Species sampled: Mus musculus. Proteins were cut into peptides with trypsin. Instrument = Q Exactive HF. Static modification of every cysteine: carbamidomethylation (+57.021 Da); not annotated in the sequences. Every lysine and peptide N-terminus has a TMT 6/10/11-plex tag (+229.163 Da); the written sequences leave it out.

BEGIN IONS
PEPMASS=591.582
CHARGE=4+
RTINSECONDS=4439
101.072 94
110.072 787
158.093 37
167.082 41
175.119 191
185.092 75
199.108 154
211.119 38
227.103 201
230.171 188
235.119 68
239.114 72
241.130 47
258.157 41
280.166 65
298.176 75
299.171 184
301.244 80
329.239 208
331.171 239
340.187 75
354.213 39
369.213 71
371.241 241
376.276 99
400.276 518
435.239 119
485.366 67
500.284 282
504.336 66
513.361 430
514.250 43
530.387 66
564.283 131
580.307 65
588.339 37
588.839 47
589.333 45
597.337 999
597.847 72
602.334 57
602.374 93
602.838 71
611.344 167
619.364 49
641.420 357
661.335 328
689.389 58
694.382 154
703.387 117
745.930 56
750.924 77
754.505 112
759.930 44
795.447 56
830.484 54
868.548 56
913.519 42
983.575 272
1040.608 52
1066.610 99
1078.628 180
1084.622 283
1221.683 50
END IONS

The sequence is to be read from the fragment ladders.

Precursor: m/z 591.582; charge: 4+; neutral mass: 2362.299 Da.

y fragments, read from the C-terminus, starting with one water and one proton (19.018):
y1 175.119: +156.101 = R
y3 435.239: +260.120 = maybe L/I + M(+15.99), or P + Y; order not shown
y4 564.283: +129.044 = E
y5 661.335: +97.052 = P
Delta (MH+ - last y): 1701.97 = residues not identified by this step

Start at 1.007 (a proton) and follow the b series from the N-terminus:
b1 329.239: +328.232 = V with the terminal +229.16
b2 400.276: +71.037 = A
b3 513.361: +113.085 = L/I
b4 641.420: +128.059 = Q
b5 754.505: +113.085 = L/I
b6 868.548: +114.043 = N
b7 983.575: +115.027 = D
b8 1084.622: +101.047 = T
b9 1221.683: +137.061 = H

Between the cleavages of b 1221.683 and y 661.335, by the precursor mass: 481.30 = residues not identified by this step

The steps fix VALQLNDTH(481.30 Da)PE(260.120 Da)R, where a mass stands for residues that they leave open. L is written for L/I.

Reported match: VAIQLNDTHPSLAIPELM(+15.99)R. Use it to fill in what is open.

481.30 Da is PSLAI, whose residues add up to 481.290.
260.120 Da is LM(+15.99), whose residues add up to 260.119.
Peptide mass: 2362.288 Da (calculated).

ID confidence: 0.95
What each peak is: immonium Q 101.07; immonium H 110.07; y1-NH3 158.09; int PS-H2O 167.08; y1 175.12; int PS 185.09; int PE-CO 199.11; int TH-CO 211.12; int PE 227.10; cleaved tag 230.17; int HP 235.12; int TH 239.11; y2-CH4SO 258.16; int PSL-H2O 280.17; int PSL 298.18; y5-CH4SO++ 299.17; a1 301.24; b1 329.24; y5++ 331.17; int IPE 340.19; int PSLA 369.21; y3-CH4SO 371.24; b2 400.28; y3 435.24; a3 485.37; y4-CH4SO 500.28; b3 513.36; y4 564.28; y5-CH4SO 597.34; b9-H2O++ 602.33; b9-H2O++ 13C 602.84; b9++ 611.34; b4 641.42; y5 661.34; b11-H2O++ 694.38; b11++ 703.39; b12-H2O++ 750.92; b5 754.51; b12++ 759.93; b13++ 795.45; b6 868.55; b7 983.58; b8-H2O 1066.61; y10-CH4SO 1078.63; b8 1084.62; b9 1221.68